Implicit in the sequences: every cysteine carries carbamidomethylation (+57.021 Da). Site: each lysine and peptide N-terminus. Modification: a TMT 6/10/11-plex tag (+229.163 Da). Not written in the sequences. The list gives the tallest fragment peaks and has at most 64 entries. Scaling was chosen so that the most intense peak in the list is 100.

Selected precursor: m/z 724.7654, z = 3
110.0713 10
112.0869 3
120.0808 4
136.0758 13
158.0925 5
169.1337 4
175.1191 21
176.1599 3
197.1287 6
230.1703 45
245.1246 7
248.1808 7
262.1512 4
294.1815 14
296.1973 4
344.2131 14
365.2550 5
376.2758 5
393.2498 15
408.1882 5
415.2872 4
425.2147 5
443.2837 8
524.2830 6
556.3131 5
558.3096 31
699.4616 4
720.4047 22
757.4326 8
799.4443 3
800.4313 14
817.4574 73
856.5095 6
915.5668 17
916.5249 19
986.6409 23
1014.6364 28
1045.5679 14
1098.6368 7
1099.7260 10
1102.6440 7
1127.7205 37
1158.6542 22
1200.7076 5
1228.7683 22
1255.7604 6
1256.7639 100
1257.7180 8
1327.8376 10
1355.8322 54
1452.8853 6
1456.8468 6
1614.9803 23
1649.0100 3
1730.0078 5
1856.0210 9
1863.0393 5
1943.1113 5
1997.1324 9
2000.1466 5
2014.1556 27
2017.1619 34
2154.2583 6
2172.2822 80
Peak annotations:
| m/z | ion |
|---|---|
| 175.12 | y1+ |
| 262.15 | y2+ |
| 425.21 | y3+ |
| 524.28 | y4+ |
| 720.40 | y6+ |
| 817.46 | y7+ |
| 916.52 | y8+ |
| 1045.57 | y9+ |
| 1158.65 | y10+ |
| 1257.72 | y11+ |
| 1614.98 | y12+ |
| 1730.01 | y13+ |
| 344.21 | b1+ |
| 443.28 | b2+ |
| 558.31 | b3+ |
| 915.57 | b4+ |
| 1014.64 | b5+ |
| 1127.72 | b6+ |
| 1256.76 | b7+ |
| 1355.83 | b8+ |
| 1452.89 | b9+ |
| 1649.01 | b11+ |
| 158.09 | y1-NH3+ |
| 245.12 | y2-NH3+ |
| 408.19 | y3-NH3+ |
| 799.44 | y7-H2O+ |
| 800.43 | y7-NH3+ |
| 856.51 | y13-H2O++ |
| 415.29 | a2+ |
| 986.64 | a5+ |
| 1099.73 | a6+ |
| 1228.77 | a7+ |
| 1327.84 | a8+ |
| 2172.28 | p+ |
| 169.13 | int. VP-CO |
| 197.13 | int. VP |
| 294.18 | int. VPP |
| 296.20 | int. PVV |
| 393.25 | int. VPPV |
| 556.31 | int. PPVVY |
| 699.46 | int. KVLE |
| 112.09 | R-NH3 immonium |
| 136.08 | Y immonium |
| 230.17 | tag ion |
Top candidate: NVDKVLEVPPVVYSR
Match confidence: firm
Molecular formula: C94[13C]8H168N22[15N]2O27
Mass error: +1.1 ppm
Explained intensity: 83%
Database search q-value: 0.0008
Protein: Cytosolic acyl coenzyme A thioester hydrolase (ACOT7, O00154)
Residues: 169-183
Taxon: Homo sapiens
Measured neutral mass: 2171.274 Da

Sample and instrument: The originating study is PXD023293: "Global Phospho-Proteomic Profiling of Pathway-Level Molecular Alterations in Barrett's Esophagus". This one is from Homo sapiens. Sample details: material: esophageal biopsy; multiplexed: Barrett's esophagus, paired adjacent normal and non-Barrett's control biopsies. The digesting enzyme was trypsin. Instrument = Q Exactive HF-X. Note that fragments of known charge are reported as if singly charged.